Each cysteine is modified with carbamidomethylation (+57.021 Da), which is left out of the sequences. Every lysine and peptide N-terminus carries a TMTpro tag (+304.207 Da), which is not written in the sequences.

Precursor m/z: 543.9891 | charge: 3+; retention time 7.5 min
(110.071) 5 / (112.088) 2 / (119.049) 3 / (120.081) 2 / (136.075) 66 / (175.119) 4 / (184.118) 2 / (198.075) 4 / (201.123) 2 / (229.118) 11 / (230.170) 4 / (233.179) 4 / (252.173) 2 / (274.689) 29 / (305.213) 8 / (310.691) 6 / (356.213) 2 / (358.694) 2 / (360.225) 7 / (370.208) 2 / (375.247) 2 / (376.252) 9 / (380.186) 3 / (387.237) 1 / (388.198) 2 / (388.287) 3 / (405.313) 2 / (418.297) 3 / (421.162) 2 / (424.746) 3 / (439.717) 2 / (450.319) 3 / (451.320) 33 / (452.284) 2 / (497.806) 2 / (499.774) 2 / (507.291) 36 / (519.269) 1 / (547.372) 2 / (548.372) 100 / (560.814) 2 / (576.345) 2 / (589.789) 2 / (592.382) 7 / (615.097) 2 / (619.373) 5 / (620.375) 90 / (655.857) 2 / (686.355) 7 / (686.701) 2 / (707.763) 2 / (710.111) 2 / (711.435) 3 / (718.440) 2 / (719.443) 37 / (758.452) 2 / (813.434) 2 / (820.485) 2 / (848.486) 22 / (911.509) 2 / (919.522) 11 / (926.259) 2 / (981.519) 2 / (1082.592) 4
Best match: AMIVEAYPK
Match confidence: 0.99
Also possible: nothing close
Molecular formula: C63[13C]14H126N12[15N]4O19S
Error: -0.1 ppm
Bond coverage: 8 of 8
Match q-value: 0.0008
Organism: Homo sapiens
Precursor neutral mass: 1628.945 Da
Residues whose order the peaks leave open: none
Annotated peaks:
| m/z | ion |
|---|---|
| 136.075 | Imm-Y |
| 201.123 | internal VE-CO |
| 229.118 | internal VE |
| 274.689 | y2++ |
| 305.213 | whole tag |
| 376.252 | b1 |
| 451.320 | y1 |
| 507.291 | b2 |
| 548.372 | y2 |
| 592.382 | a3 |
| 620.375 | b3 |
| 711.435 | y3 |
| 719.443 | b4 |
| 820.485 | a5 |
| 848.486 | b5 |
| 911.509 | y5 |
| 919.522 | b6 |
| 1082.592 | b7 |

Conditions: In terms of species, the sample is from Homo sapiens. Recorded for this sample: run type: fraction series; material: spinal cord tissue; extract: high-pH reversed-phase peptide fraction; fraction: 06. Digested with trypsin. The fragmentation method was HCD, and the measurements were made on Orbitrap Astral.